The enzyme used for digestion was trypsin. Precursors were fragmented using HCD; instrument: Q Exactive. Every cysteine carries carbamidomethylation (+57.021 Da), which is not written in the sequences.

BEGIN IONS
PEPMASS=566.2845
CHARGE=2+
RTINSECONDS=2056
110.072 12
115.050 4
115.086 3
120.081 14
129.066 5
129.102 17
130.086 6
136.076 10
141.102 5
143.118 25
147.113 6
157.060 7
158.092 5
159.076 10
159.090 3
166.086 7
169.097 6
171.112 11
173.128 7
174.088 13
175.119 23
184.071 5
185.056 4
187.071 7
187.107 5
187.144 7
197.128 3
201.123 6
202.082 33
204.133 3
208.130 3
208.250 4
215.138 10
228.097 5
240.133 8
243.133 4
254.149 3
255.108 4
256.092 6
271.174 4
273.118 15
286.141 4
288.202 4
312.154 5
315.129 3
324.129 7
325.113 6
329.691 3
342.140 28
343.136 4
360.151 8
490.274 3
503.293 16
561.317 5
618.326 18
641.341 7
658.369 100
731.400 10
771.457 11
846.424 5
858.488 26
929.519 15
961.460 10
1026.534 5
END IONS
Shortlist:
  GLDDLDGSIAR, probability 98%
Chemical formula: C46H78N14O19
Calculated mass: 1130.5568 Da
Mass error: -2.0 ppm
Bond coverage: 6 of 10
Neutral mass: 1130.554 Da
Peak assignments: a2 (143.118); y1-NH3 (158.092); b2 (171.112); y1 (175.119); b3 (286.141); y5 (503.293); y6 (618.326); y7 (731.400); y8 (846.424); y9 (961.460)